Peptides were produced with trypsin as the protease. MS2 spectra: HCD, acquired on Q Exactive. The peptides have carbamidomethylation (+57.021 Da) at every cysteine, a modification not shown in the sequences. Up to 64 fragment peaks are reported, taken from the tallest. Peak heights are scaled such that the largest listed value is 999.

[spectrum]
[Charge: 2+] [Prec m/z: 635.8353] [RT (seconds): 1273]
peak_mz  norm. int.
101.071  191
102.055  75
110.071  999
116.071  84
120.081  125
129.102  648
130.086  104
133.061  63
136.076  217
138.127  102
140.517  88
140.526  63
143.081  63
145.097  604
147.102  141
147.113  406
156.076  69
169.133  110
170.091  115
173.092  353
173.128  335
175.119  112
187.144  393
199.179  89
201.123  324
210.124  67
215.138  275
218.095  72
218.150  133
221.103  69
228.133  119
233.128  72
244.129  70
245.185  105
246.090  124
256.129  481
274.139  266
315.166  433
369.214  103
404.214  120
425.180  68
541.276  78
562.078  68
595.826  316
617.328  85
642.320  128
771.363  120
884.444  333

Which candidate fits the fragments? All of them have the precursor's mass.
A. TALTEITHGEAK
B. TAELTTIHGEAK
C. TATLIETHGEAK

C, which is TATLIETHGEAK. How many b and y ions does each candidate match? 7 for A, 5 for B and 9 for C.

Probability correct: 99%
Peak labels:
imm(E): 102.06
imm(H): 110.07
y1-H2O: 129.10
y1-NH3: 130.09
a2: 145.10
y1: 147.11
b2: 173.09
int(TL-CO): 187.14
y2-NH3: 201.12
int(TL): 215.14
y2: 218.15
b3-H2O: 256.13
b3: 274.14
b4-H2O: 369.21
y4: 404.21
int(ETHG): 425.18
y5: 541.28
y6: 642.32
y7: 771.36
y8: 884.44